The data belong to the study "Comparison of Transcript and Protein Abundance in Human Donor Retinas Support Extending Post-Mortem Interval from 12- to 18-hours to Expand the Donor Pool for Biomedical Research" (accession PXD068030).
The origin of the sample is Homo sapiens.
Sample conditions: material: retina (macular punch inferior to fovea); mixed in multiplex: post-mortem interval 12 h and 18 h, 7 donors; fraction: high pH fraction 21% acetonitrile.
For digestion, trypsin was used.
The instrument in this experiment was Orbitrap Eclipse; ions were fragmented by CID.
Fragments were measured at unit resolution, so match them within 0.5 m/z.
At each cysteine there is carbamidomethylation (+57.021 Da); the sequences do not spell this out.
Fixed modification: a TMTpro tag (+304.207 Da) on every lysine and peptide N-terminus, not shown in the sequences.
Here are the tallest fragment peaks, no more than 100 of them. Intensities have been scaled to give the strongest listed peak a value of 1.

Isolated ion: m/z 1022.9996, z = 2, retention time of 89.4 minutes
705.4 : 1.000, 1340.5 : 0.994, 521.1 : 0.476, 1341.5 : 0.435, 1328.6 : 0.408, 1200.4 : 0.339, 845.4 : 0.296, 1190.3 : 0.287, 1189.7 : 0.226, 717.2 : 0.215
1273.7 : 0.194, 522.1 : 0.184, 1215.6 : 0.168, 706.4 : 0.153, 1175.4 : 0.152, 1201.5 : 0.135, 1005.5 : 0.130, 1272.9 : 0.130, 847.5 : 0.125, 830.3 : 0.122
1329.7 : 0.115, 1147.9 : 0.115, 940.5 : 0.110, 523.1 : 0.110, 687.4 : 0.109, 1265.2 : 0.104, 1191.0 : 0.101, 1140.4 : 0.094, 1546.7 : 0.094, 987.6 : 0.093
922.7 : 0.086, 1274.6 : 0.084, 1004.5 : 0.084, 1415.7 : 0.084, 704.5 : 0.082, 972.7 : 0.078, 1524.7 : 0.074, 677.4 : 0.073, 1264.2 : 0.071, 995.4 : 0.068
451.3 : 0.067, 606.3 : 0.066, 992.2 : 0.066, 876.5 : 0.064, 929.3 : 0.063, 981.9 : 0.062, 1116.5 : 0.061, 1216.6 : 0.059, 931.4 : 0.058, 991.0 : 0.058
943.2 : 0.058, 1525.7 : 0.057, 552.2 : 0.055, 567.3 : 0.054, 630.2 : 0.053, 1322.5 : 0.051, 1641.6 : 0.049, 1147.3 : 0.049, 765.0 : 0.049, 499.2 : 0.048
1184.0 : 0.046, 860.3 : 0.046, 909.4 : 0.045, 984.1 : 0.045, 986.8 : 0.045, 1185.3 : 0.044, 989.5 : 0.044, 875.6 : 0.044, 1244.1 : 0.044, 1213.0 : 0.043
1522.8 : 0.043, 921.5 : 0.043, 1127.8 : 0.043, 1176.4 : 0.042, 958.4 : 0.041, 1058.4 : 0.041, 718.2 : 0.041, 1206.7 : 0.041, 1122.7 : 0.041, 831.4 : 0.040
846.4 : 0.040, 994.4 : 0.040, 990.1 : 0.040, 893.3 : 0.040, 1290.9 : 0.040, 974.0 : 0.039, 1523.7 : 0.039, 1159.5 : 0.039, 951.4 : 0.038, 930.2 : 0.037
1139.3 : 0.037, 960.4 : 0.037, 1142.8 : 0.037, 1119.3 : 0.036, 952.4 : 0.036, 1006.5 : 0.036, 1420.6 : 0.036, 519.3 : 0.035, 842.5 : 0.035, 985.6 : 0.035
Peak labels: 499.2 y4, 630.2 y5, 717.2 y6, 830.3 y7, 1058.4 y9, 1340.5 y12, 1641.6 y15, 519.3 b2, 606.3 b3, 705.4 b4, 987.6 b7, 1116.5 b8, 1215.6 b9, 1328.6 b10, 1415.7 b11, 1546.7 b12, 1322.5 y12-18, 687.4 b4-18, 677.4 a4, 706.4 b4 M+1, 718.2 y6 M+1, 1216.6 b9 M+1, 1329.7 b10 M+1, 1341.5 y12 M+1
First choice: VDSVPGQEVLSMM(ox)GEF [95%]
Chemical formula: C82[13C]7H142N18[15N]2O30S2
Calculated mass: 2043.9818 Da
Matched intensity: 42%
Bonds covered: 10 of 15
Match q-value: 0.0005
Measured neutral mass: 2043.985 Da
Order taken from the database: P5-Q7, M13-F16